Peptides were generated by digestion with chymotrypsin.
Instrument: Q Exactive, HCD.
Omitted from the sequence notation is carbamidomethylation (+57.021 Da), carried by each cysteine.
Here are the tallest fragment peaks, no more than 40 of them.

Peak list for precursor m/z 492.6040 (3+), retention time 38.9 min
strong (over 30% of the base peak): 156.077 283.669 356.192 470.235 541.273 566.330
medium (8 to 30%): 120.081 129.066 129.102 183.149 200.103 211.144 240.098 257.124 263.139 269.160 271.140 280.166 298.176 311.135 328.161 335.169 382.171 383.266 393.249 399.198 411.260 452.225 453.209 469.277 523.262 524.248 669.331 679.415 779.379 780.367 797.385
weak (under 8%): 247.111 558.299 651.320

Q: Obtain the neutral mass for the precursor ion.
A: The m/z less the proton mass (1.00728), all multiplied by 3, is 1474.790 Da.

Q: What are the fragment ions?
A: 156.077: y1 +H, 269.160: y2 +L, 356.192: y3 +S, 469.277: y4 +I, 566.330: y5 +P, 283.669: y5 2+, 679.415: y6 +I, 257.124: b2 +QQ, 328.161: b3 +A, 399.198: b4 +A, 470.235: b5 +A, 541.273: b6 +A, 669.331: b7 +Q, 797.385: b8 +Q, 240.098: b2-NH3, 311.135: b3-NH3, 382.171: b4-NH3, 452.225: b5-H2O, 453.209: b5-NH3, 523.262: b6-H2O, 524.248: b6-NH3, 651.320: b7-H2O, 779.379: b8-H2O, 780.367: b8-NH3, 183.149: internal-IP-CO, 200.103: internal-QA, 211.144: internal-IP, 271.140: internal-QAA, 280.166: internal-PIS-H2O, 298.176: internal-PIS, 411.260: internal-IPIS

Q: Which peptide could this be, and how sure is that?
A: QQAAAAQQIPISLH
Certainty: near certain

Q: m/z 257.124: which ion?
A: The ion at m/z 257.124 is b2, corresponding to the first 2 residues (QQ), charge 1+.

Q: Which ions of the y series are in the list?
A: y1, y2, y3, y4, y5 and y6.